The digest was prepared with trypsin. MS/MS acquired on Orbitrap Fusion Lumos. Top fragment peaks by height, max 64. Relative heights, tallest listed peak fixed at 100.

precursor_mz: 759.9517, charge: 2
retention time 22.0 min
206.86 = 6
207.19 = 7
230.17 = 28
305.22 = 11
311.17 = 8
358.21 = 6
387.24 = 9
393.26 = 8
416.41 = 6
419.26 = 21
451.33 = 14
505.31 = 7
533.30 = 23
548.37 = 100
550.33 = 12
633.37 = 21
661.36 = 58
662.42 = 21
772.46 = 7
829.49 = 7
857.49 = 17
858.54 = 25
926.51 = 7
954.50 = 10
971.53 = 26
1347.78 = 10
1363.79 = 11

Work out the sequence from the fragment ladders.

The precursor has m/z 759.9517 and charge 2+, which gives a neutral mass of 1517.889 Da.

Stepping through the y ions from the C-terminus, beginning from water plus a proton (19.018):
y1 451.33: +432.31 = K(+304.21)
y2 548.37: +97.04 = P
y3 662.42: +114.05 = N
y5 858.54: +196.12 = a mass that would fit P + V
Going from the last y ion to the whole peptide (MH+): 660.36 = an unassigned stretch

b series, read from the N-terminus, starting from a proton (1.007):
b1 419.26: +418.25 = N with the terminal +304.21
b2 533.30: +114.04 = N
b3 661.36: +128.06 = Q
b5 857.49: +196.13 = a mass that would fit P + V
b6 971.53: +114.04 = N
What is left from the last b ion to MH+ less water: 529.36 = a mass that would fit K(+304.21) + P

These steps get as far as [TMTpro]-NNQ(196.13 Da)NPK[TMTpro], leaving the gaps open.

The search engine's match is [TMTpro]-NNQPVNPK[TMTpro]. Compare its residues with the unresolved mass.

PV weighs 196.121, for the gap of 196.13.
Peptide mass: 1517.881 Da (calculated).

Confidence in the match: 99%
Marked peaks: 548.37 y2+; 661.36 b3+; 971.53 b6+; 858.54 y5+; 533.30 b2+; 419.26 b1+; 662.42 y3+; 633.37 a3+; 857.49 b5+; 451.33 y1+; 305.22 intact tag; 954.50 b6-NH3+; 311.17 int PVN; 505.31 a2+; 829.49 a5+